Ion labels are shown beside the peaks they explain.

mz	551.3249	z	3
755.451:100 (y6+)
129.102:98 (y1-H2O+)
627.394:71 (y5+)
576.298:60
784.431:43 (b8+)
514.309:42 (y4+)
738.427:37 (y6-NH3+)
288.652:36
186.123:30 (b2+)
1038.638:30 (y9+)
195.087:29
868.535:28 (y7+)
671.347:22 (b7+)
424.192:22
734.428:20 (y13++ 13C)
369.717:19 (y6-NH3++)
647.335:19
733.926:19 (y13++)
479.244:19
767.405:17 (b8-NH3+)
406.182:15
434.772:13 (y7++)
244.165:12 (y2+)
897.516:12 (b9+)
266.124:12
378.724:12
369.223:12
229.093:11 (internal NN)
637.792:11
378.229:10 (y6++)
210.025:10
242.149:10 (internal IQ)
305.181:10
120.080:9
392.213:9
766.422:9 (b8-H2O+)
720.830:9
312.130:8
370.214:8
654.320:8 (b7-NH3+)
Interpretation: GKNNTVGLIQLNRPK (confidence 0.99)
Mods: none; Precursor error: -0.0 ppm; Matched intensity: 68%; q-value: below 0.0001; From protein: Enoyl-CoA hydratase, mitochondrial (ECHS1, P30084); Precursor neutral mass: 1650.953 Da; Order not shown by the fragments: G1-K2, N3-V6, N12-R13, P14-K15
Probable co-eluting peptide: GHASAPYFGKEEPSVAPSSTGK, 4+, precursor 551.77. Ions: b2+ 195.09, b3+ 266.12, y3+ 305.18, y4+ 392.21, b5+ 424.19, y5+ 479.24, y6+ 576.30, y7+ 647.34

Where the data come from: Species in the dataset: Homo sapiens and Mus musculus. Protein cleavage by trypsin. The instrument was Q Exactive.